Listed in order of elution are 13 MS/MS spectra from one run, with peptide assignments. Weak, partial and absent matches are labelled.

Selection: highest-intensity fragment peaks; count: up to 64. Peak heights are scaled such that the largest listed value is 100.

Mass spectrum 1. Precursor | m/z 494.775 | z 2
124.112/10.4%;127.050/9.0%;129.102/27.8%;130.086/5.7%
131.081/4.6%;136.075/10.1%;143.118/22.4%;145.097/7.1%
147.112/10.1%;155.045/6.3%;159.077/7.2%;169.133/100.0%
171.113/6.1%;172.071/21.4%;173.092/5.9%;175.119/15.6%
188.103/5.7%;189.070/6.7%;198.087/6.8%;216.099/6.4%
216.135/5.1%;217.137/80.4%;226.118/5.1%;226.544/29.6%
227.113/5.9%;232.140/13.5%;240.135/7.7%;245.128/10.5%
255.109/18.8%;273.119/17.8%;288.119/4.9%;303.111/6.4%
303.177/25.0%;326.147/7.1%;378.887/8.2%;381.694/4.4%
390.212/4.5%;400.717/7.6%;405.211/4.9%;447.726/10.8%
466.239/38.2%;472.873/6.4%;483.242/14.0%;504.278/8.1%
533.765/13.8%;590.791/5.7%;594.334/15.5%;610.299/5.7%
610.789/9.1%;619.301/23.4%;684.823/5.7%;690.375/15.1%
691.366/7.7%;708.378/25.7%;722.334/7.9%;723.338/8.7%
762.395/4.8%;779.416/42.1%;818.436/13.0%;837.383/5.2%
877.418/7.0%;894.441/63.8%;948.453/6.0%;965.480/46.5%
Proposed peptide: AVQSVVTER, probable, 90%
Theoretical neutral mass: 987.5349 Da
Matched intensity: 10%
Bonds covered: 5 of 8
Annotated peaks: a2 = 143.118; b2 = 171.113; y1 = 175.119; y7-H2O²⁺ = 400.717; y3 = 405.211; y4 = 504.278; y6 = 690.375; y7 = 818.436
Probably mixed in: IMGNTADANKYAGR/3 at m/z 494.58, with y2 = 232.140; y3 = 303.177; y4 = 466.239; y5 = 594.334; y6 = 708.378; y7 = 779.416; y8 = 894.441; y9 = 965.480

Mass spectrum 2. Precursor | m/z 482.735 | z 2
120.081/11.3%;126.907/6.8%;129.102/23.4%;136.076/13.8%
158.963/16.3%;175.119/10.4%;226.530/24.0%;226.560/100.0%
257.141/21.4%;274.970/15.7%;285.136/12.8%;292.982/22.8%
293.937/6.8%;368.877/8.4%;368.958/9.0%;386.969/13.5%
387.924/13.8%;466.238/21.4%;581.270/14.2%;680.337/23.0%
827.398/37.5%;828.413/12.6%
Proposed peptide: HFVDAYGR, confident, 99%
Theoretical neutral mass: 963.4563 Da
Matched intensity: 38%
Bonds covered: 5 of 7
Annotated peaks: imm(F) = 120.081; imm(Y) = 136.076; y1 = 175.119; a2 = 257.141; b2 = 285.136; y4 = 466.238; y5 = 581.270; y6 = 680.337; y7 = 827.398

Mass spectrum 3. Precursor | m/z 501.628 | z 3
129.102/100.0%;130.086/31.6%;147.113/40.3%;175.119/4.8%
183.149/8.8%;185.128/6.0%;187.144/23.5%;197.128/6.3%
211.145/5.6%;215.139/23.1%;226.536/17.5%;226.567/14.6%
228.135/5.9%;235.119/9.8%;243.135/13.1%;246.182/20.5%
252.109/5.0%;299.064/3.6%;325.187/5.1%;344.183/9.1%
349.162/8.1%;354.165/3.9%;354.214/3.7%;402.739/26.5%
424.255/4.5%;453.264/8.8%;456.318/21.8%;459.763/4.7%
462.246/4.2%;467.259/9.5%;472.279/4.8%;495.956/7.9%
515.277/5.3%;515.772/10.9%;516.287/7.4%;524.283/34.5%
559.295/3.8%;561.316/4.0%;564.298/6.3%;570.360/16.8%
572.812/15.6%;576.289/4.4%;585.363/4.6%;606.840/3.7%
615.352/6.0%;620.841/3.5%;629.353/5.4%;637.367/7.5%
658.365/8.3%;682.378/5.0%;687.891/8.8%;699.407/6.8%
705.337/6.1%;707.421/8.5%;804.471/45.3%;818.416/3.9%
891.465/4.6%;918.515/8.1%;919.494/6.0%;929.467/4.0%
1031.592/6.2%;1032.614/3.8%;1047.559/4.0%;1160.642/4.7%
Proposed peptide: KTLELNPHNPIVK, confident, 99%
Theoretical neutral mass: 1501.8617 Da
Matched intensity: 85%
Bonds covered: 12 of 12
Annotated peaks: y1-H2O = 129.102; y1-NH3 = 130.086; y1 = 147.113; internal PI-CO = 183.149; internal TL-CO = 187.144; internal TL-H2O = 197.128; internal PI = 211.145; internal TL = 215.139; internal LN = 228.135; internal PH = 235.119; internal LE = 243.135; y2 = 246.182; internal HN = 252.109; internal LNP = 325.187; internal TLE = 344.183; internal NPH = 349.162; y6²⁺ = 354.214; y7²⁺ = 402.739; internal NPIV = 424.255; y4 = 456.318; y8²⁺ = 459.763; internal LNPH = 462.246; b8²⁺ = 467.259; b4 = 472.279; precursor-NH3³⁺ = 495.956; b9-H2O²⁺ = 515.277; b9-NH3²⁺ = 515.772; b9²⁺ = 524.283; internal PHNPI = 559.295; b10-NH3²⁺ = 564.298; y5 = 570.360; b10²⁺ = 572.812; b5 = 585.363; b11-NH3²⁺ = 620.841; b11²⁺ = 629.353; y11²⁺ = 637.367; internal PHNPIV = 658.365; b6-NH3 = 682.378; y12²⁺ = 687.891; b6 = 699.407; y6 = 707.421; y7 = 804.471; y8 = 918.515; y9 = 1031.592; b9 = 1047.559; y10 = 1160.642

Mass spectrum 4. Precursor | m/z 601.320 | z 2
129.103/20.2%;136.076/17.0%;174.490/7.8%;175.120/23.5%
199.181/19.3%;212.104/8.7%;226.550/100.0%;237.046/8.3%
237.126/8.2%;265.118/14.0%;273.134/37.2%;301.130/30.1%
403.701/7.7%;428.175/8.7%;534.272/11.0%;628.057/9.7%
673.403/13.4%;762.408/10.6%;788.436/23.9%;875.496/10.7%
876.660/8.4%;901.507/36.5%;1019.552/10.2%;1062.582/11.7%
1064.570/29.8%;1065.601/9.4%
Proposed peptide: HYLDISAVAGR, possible, 50%; or HYIDISAVAGR, possible, 50%
The I/L forms fit the peaks equally well.
Annotated peaks for the first candidate: imm(Y) = 136.076; y1 = 175.120; a2 = 273.134; b2 = 301.130; y7 = 673.403; y8 = 788.436; y9 = 901.507; y10 = 1064.570

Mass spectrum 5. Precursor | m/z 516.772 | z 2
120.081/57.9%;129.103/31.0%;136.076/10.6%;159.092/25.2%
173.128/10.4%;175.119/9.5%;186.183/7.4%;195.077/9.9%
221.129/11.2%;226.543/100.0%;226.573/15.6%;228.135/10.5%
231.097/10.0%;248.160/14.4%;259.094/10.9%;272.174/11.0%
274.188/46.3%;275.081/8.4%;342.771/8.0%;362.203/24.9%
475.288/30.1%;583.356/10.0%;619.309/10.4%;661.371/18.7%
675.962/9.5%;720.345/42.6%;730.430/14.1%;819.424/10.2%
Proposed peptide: EELWINTK, confident, 99%
Theoretical neutral mass: 1031.5288 Da
Matched intensity: 29%
Bonds covered: 5 of 7
Annotated peaks: y1-H2O = 129.103; imm(W) = 159.092; a2 = 231.097; y2 = 248.160; b2 = 259.094; y3 = 362.203; y4 = 475.288; y5 = 661.371
Probably mixed in: KGVAINFVTTEDVR/3 at m/z 516.95, with y1 = 175.119; y2 = 274.188; b6 = 583.356; y5 = 619.309; b7 = 730.430; y7 = 819.424

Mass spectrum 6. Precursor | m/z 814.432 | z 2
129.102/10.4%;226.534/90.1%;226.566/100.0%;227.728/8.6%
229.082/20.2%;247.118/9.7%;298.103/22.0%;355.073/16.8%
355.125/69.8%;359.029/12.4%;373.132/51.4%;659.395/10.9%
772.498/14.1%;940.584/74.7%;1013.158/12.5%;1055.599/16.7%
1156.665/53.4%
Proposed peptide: [Acetyl]-ADSGVTDPALAAELKK, probable, 90%
Theoretical neutral mass: 1626.8465 Da
Matched intensity: 56%
Bonds covered: 6 of 15
Annotated peaks: y1-H2O = 129.102; b2 = 229.082; b3-H2O = 298.103; b4-H2O = 355.125; b4 = 373.132; y7 = 772.498; y9 = 940.584; y10 = 1055.599; y11 = 1156.665

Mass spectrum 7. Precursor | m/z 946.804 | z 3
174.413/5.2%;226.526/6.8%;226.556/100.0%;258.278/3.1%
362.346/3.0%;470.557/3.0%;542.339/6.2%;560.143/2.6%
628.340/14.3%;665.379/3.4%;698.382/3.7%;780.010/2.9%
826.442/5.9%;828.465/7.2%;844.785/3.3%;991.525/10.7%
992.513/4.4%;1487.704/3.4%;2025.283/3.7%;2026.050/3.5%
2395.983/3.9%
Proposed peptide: KELGQAAQPDVAYDTM[Oxidation]IYSIPEVQR, possible, 60%
Annotated peaks: y5 = 628.340; b7 = 698.382; b8 = 826.442; y7 = 828.465; y8 = 991.525

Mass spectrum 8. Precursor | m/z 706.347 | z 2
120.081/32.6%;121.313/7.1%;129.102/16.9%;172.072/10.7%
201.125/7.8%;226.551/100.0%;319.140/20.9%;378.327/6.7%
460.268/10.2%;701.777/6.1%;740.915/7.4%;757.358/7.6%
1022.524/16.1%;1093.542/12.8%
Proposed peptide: NGFASEAFQLAEK, probable, 90%
Theoretical neutral mass: 1410.6779 Da
Matched intensity: 46%
Bonds covered: 4 of 12
Annotated peaks: imm(F) = 120.081; y1-H2O = 129.102; b2 = 172.072; b3 = 319.140; y4 = 460.268; y9 = 1022.524; y10 = 1093.542

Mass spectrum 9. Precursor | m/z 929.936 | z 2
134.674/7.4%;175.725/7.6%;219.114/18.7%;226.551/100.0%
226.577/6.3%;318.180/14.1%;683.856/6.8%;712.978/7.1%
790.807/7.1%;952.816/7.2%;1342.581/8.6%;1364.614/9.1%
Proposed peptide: FAVLSDQLEM[Oxidation]YQQDR, possible, 60%
Annotated peaks: b2 = 219.114; b3 = 318.180; y11-CH4SO = 1364.614

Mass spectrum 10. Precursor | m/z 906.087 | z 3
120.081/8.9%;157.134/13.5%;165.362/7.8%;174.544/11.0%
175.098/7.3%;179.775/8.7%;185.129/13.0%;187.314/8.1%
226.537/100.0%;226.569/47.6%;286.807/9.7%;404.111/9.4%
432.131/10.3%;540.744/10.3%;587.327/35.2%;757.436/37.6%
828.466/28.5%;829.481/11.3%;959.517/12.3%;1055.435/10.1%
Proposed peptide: ALADYRENM[Oxidation]VFSDNDMAGIGNIAGR, probable, 90%
Theoretical neutral mass: 2715.2381 Da
Matched intensity: 40%
Bonds covered: 6 of 24
Annotated peaks: imm(F) = 120.081; a2 = 157.134; b2 = 185.129; b9²⁺ = 540.744; y6 = 587.327; y8 = 757.436; y9 = 828.466; y10 = 959.517

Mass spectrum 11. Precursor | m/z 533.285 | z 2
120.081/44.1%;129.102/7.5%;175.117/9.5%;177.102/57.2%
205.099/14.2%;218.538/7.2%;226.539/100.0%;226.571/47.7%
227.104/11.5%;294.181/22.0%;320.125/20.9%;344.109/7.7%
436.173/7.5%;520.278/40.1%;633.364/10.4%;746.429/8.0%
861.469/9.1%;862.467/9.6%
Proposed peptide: GFDIIPEFK, confident, 99%
Theoretical neutral mass: 1064.5542 Da
Matched intensity: 57%
Bonds covered: 5 of 8
Annotated peaks: imm(F) = 120.081; y1-H2O = 129.102; a2 = 177.102; b2 = 205.099; internal PE = 227.104; y2 = 294.181; b3 = 320.125; y4 = 520.278; y5 = 633.364; y7 = 861.469; y7 iso1 = 862.467

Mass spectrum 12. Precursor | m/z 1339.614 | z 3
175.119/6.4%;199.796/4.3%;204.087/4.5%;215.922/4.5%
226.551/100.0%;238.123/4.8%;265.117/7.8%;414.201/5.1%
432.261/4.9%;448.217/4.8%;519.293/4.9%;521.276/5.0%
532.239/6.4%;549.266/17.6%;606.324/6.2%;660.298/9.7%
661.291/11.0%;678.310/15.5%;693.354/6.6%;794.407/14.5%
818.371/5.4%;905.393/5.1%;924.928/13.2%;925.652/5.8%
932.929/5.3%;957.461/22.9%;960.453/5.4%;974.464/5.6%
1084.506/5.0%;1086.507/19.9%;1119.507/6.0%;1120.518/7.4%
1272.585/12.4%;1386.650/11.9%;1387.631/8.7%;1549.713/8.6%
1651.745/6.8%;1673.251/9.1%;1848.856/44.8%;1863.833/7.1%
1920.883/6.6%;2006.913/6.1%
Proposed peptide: TYANVEPTSGASGM[Oxidation]TLAEITSAPTTYNWEYTSSSSGLR, probable, 90%
Theoretical neutral mass: 4015.8269 Da
Matched intensity: 57%
Bonds covered: 17 of 37
Annotated peaks: y1 = 175.119; b2 = 265.117; internal ANVE = 414.201; y4 = 432.261; internal YANV = 448.217; y5 = 519.293; a5 = 521.276; b5-NH3 = 532.239; b5 = 549.266; y6 = 606.324; b6-H2O = 660.298; b6-NH3 = 661.291; b6 = 678.310; y7 = 693.354; y8 = 794.407; y16²⁺ = 924.928; y9 = 957.461; y17²⁺ = 960.453; y10 = 1086.507; y11 = 1272.585; y12 = 1386.650; y13 = 1549.713; y16 = 1848.856; y18 = 2006.913

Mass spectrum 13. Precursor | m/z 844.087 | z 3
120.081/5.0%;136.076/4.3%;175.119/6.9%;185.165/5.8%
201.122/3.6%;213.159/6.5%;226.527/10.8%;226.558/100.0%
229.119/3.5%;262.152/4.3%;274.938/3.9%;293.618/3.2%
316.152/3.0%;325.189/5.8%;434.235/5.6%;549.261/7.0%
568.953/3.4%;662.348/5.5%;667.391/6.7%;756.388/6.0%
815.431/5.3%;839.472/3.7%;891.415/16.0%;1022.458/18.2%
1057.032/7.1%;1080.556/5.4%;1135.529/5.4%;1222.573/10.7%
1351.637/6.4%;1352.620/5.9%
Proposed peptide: VLSANAEAPLNVESIMNDIDATSR, confident, 99%
Theoretical neutral mass: 2529.2381 Da
Matched intensity: 39%
Bonds covered: 12 of 23
Annotated peaks: y1 = 175.119; a2 = 185.165; b2 = 213.159; y2 = 262.152; internal VES = 316.152; internal PLN = 325.189; y4 = 434.235; y5 = 549.261; y6 = 662.348; b8 = 756.388; y8 = 891.415; y9 = 1022.458; b11 = 1080.556; y10 = 1135.529; y11 = 1222.573

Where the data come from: The biological material was derived from Fomitopsis pinicola. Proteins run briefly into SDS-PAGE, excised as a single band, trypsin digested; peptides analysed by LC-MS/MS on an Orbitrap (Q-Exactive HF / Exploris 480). Peptides were produced with trypsin as the protease. Recorded on Orbitrap Exploris 480.